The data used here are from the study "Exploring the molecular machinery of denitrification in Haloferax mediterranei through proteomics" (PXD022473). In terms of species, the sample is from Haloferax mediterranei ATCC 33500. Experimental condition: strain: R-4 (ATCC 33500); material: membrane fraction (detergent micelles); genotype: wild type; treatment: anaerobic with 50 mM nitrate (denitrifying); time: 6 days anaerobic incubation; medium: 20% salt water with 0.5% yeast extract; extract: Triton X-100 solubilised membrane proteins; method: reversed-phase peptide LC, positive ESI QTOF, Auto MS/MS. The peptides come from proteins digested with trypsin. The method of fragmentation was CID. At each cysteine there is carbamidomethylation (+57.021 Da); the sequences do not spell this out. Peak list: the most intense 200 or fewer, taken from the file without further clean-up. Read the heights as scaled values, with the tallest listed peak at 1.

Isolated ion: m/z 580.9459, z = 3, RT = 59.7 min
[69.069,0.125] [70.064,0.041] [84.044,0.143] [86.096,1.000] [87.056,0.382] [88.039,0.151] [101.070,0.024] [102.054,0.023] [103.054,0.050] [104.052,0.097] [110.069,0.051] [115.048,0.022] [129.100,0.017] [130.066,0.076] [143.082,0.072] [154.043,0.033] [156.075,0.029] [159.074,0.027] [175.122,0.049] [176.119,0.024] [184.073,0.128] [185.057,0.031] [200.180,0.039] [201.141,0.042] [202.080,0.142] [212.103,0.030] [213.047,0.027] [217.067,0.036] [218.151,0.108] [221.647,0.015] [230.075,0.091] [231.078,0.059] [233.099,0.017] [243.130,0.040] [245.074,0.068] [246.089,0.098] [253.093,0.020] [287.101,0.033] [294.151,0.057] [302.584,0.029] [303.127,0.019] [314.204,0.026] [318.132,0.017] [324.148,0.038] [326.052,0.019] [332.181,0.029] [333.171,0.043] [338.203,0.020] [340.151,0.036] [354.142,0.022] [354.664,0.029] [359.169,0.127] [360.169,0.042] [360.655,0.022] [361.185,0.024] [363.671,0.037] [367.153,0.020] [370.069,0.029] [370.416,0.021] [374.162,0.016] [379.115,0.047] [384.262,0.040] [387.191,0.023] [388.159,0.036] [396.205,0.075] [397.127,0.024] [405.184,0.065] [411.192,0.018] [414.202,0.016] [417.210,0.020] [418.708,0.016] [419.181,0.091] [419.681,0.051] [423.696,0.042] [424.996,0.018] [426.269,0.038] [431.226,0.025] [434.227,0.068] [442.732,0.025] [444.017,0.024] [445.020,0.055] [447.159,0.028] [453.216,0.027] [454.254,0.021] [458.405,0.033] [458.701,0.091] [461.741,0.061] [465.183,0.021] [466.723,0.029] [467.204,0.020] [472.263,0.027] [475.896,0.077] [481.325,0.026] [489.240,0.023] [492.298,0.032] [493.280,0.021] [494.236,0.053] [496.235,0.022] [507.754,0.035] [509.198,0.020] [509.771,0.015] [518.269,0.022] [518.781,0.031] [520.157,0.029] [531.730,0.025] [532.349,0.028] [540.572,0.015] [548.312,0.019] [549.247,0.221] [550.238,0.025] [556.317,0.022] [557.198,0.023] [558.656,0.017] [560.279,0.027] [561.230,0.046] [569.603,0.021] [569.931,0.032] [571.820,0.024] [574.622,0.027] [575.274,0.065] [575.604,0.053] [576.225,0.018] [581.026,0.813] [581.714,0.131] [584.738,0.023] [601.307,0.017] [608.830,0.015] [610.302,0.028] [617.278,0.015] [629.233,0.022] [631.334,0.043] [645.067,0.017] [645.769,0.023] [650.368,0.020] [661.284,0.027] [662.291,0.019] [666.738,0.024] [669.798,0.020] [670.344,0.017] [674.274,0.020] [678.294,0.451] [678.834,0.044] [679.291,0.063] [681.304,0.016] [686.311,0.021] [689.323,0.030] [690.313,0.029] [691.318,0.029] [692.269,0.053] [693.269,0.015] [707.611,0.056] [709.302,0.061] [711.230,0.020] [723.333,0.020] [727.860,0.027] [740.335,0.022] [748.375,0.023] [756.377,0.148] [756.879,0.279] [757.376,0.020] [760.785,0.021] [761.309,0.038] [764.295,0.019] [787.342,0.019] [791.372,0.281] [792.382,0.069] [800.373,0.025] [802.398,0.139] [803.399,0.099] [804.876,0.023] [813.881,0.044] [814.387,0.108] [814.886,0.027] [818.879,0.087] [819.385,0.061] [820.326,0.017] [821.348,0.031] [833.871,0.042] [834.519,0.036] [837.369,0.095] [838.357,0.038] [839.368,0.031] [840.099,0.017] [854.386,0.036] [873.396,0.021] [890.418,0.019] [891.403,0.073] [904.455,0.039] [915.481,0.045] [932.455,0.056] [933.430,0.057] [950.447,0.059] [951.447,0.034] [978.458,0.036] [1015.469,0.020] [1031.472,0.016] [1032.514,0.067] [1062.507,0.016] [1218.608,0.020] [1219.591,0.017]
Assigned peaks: 218.151 y2 +AK, 333.171 y3 +D, 434.227 y4 +T, 549.247 y5 +D, 678.294 y6 +E, 791.372 y7 +I, 904.455 y8 +I, 1032.514 y9 +Q, 1218.608 y10 +W, 727.860 y12++ +VH, 756.377 y13++ +G, 813.881 y14++ +D, 230.075 b2 +ND, 287.101 b3 +G, 709.302 b6 +VHW, 837.369 b7 +Q, 419.181 b7++, 950.447 b8 +I, 387.191 y7-H2O++, 1015.469 y9-NH3, 507.754 y9-H2O++, 804.876 y14-H2O++, 213.047 b2-NH3, 692.269 b6-NH3, 820.326 b7-NH3, 932.455 b8-H2O, 933.430 b8-NH3, 466.723 b8-H2O++, 467.204 b8-NH3++, 87.056 a1, 202.080 a2, 681.304 a6, 575.274 parent-NH3+++, 243.130 internal IE, 245.074 internal ED, 84.044 imm E-H2O, 86.096 imm L/I, 88.039 imm D, 101.070 imm Q, 102.054 imm E, 110.069 imm H, 419.681 b7++ isotope, 575.604 parent-NH3+++ isotope, 679.291 y6 isotope, 693.269 b6-NH3 isotope, 792.382 y7 isotope, 951.447 b8 isotope
ID: NDGVHWQIIEDTDAK
Estimated probability: 99%
Mods: none | Formula: C75H113N21O27 | Error: +2.5 ppm | Explained intensity: 42% | Bonds covered: 12 of 14 | Species: Haloferax mediterranei | Precursor neutral mass: 1739.816 Da